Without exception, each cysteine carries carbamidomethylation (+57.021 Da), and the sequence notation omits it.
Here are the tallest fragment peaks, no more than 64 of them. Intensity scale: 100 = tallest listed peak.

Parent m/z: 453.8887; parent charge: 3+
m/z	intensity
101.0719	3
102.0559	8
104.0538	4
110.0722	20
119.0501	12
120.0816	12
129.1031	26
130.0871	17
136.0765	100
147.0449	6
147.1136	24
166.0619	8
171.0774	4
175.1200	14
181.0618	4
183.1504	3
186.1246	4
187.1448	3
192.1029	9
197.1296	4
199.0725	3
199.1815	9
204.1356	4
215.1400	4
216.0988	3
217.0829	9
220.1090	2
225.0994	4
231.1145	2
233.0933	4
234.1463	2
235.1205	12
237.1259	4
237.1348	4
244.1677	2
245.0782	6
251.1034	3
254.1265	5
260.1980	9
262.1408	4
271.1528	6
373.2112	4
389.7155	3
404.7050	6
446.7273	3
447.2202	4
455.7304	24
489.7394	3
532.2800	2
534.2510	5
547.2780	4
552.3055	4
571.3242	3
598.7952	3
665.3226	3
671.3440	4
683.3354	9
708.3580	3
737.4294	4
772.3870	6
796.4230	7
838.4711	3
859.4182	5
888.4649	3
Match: YDENTGKYEIK (confidence 99%)
Explained intensity: 40% | Protein match: Uncharacterized protein (EMF1, A0A1D8PQ33) | Residues: 194-204 | Precursor neutral mass: 1358.644 Da | Order not fixed by the main ion series: D2-N4, G6-K7, Y8-E9
Fragment ions:
y1 147.1136
y2 260.1980
y4 552.3055
y6 737.4294
y7 838.4711
y10^2+ 598.7952
y1-H2O 129.1031
y1-NH3 130.0871
y9-H2O^2+ 532.2800
a2 251.1034
E immonium 102.0559
Y immonium 136.0765

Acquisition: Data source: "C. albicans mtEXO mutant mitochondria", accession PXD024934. organism=Candida albicans. The sample: material: isolated mitochondria; extract: FASP trypsin digest. Protease for the digest: trypsin. Acquisition details: instrument LTQ Orbitrap Elite, fragmentation HCD.